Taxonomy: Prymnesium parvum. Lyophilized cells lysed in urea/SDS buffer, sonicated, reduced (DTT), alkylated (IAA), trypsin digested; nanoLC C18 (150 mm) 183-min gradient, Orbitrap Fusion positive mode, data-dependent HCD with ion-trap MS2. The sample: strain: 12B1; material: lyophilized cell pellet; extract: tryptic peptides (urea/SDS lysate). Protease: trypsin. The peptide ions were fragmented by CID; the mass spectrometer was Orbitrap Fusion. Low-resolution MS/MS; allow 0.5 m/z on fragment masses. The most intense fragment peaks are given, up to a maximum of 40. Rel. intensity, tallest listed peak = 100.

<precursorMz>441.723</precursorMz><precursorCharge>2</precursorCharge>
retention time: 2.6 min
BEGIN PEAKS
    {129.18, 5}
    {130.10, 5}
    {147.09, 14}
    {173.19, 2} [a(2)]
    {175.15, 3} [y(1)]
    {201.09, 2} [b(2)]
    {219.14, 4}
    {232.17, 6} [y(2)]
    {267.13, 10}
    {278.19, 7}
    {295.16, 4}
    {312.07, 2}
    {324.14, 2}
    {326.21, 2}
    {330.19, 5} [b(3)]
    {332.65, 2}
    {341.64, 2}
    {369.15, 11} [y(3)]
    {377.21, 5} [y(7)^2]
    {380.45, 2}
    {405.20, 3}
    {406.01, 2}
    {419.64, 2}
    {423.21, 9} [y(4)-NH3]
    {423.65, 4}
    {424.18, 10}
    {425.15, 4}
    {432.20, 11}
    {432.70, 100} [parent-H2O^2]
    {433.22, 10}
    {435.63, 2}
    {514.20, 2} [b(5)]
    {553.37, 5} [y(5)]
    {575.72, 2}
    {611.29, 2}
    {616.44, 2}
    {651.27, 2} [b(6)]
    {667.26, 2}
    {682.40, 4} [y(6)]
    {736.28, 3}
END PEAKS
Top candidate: EAELAHGR - firm
Matched intensity: 56%
From protein: Uncharacterized protein (AB1Y20_013836, A0AB34IE32)
Residues: 75-82
Precursor neutral mass: 881.431 Da
Order not fixed by the main ion series: L4-A5